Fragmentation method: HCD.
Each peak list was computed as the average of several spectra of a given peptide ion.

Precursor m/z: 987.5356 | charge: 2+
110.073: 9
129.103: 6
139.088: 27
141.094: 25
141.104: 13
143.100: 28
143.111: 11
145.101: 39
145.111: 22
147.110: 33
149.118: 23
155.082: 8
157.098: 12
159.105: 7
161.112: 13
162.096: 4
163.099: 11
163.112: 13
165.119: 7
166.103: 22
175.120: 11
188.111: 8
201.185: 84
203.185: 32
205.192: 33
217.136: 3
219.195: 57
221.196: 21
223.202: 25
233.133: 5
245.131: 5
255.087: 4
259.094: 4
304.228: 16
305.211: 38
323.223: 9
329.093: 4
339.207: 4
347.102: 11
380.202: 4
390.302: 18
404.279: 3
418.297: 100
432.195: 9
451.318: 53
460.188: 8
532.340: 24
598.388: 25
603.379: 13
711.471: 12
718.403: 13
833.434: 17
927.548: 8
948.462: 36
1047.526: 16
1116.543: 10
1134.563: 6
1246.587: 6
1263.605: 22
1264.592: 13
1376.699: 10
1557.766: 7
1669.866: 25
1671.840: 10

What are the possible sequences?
{"(+304.21)-LNADDDVSEIFK(+304.21)": 0.99}

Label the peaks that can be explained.
y1 451.318, y2 598.388, y3 711.471, y5 927.548, b1 418.297, b2 532.340, b3 603.379, b4 718.403, b5 833.434, b6 948.462, b7 1047.526, b8 1134.563, b9 1263.605, b10 1376.699, b8-H2O 1116.543, b9-NH3 1246.587, a1 390.302, intact tag 305.211, b9 13C 1264.592

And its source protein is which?
Anaerobic ribonucleoside-triphosphate reductase (nrdD, P28903), residues 470 to 481.